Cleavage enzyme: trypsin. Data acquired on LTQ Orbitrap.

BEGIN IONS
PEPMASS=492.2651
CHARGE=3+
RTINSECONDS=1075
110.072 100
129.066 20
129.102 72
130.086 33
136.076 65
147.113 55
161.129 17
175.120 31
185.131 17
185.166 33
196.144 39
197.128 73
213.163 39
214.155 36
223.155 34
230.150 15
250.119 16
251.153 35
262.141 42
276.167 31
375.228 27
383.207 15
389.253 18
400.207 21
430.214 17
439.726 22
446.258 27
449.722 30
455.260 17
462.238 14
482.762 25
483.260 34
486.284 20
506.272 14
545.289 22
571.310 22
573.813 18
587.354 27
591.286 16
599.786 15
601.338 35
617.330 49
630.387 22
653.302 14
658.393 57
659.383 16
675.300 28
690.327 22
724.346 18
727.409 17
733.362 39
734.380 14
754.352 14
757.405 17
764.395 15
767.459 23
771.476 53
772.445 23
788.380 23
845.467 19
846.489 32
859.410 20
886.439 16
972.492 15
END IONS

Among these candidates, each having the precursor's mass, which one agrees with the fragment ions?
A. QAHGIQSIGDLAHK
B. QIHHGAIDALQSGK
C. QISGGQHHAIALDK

Option C. Tally of matched b and y ions: 1 for A, 3 for B and 8 for C.

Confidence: 0.99
Annotated peaks: {"y1": 147.11, "y2": 262.14, "y3": 375.23, "y4": 446.26, "y6": 630.39, "y7": 767.46, "y10++": 545.29, "y11++": 573.81, "y12++": 617.33, "y1-H2O": 129.10, "y1-NH3": 130.09, "b7-H2O": 690.33, "b9-H2O++": 449.72, "b10-H2O++": 506.27, "a2": 214.16, "Imm-H": 110.07}